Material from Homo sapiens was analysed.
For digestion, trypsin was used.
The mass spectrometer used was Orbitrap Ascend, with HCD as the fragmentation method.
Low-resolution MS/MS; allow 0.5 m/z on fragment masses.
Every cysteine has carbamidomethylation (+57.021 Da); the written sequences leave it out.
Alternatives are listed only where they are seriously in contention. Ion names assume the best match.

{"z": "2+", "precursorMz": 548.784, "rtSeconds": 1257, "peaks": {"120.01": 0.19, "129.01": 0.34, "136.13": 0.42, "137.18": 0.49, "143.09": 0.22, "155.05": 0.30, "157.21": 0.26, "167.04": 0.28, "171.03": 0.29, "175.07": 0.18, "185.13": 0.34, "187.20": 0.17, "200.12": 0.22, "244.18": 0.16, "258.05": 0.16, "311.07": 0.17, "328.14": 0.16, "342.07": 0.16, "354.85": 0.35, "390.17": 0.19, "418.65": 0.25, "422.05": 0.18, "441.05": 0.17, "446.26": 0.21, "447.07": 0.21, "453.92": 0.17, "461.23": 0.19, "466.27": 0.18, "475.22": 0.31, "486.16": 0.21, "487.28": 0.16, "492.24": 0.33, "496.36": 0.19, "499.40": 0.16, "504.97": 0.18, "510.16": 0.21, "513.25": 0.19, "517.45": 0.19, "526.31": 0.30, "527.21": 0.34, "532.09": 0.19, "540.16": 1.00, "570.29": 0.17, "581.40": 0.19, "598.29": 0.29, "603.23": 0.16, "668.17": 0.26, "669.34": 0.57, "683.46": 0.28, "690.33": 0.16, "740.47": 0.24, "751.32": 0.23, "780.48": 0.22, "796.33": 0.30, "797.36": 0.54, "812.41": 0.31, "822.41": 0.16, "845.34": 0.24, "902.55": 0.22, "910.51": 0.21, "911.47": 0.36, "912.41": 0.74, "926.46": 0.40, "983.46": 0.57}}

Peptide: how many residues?
Length: 10 residues.

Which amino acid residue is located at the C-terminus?
R = arginine.

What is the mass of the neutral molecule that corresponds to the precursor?
That works out to 1095.553 Da: (m/z − 1.00728) × 2.

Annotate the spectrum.
912.41 is b9, 669.34 is y6, 797.36 is y7, 926.46 is y8, 527.21 is y4, 185.13 is y1, 598.29 is y5, 171.03 is b2, 167.04 is y1-H2O, 143.09 is a2, 570.29 is b6

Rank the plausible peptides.
VAEQAANDLR(+10) - 0.99

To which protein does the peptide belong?
Myosin-14 (MYH14, Q7Z406), residues 1553 to 1562.